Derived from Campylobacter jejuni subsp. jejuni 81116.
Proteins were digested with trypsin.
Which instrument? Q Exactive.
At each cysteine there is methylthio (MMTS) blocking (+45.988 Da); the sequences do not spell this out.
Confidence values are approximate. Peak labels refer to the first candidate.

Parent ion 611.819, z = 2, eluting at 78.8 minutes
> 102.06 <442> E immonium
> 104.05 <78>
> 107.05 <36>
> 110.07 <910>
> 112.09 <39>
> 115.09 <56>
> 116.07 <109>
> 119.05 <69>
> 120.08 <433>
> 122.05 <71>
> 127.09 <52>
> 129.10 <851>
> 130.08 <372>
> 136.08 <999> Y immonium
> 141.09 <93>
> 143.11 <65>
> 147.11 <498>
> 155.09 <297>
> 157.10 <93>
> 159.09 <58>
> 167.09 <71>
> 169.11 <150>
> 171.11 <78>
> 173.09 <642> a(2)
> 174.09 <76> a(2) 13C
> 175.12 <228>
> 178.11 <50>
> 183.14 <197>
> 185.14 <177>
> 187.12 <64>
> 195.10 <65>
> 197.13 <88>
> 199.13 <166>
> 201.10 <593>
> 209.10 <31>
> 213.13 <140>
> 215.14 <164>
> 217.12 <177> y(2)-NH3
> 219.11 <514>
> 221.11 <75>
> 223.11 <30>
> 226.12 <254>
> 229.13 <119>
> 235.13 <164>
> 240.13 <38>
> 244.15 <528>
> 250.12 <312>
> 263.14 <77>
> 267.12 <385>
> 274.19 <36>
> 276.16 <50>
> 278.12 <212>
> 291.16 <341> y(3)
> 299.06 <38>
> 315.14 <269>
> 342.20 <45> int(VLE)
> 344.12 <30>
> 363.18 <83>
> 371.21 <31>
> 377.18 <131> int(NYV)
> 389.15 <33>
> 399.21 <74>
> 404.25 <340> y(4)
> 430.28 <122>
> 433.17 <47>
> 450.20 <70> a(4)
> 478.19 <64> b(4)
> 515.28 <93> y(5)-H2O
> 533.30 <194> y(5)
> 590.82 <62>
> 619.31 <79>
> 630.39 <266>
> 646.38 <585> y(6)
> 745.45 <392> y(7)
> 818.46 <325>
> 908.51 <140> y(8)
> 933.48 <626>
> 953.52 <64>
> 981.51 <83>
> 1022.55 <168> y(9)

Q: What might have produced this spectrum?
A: AENYVLEIGSK
Estimated confidence: 99%

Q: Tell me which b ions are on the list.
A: b4.

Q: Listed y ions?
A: y3, y4, y5, y6, y7, y8 and y9.

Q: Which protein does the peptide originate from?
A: Trigger factor (tig, A8FJZ4), residues 186 to 196.

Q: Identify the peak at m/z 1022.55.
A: The signal at m/z 1022.55 is annotated y(9): the last 9 residues (NYVLEIGSK), charge 1+.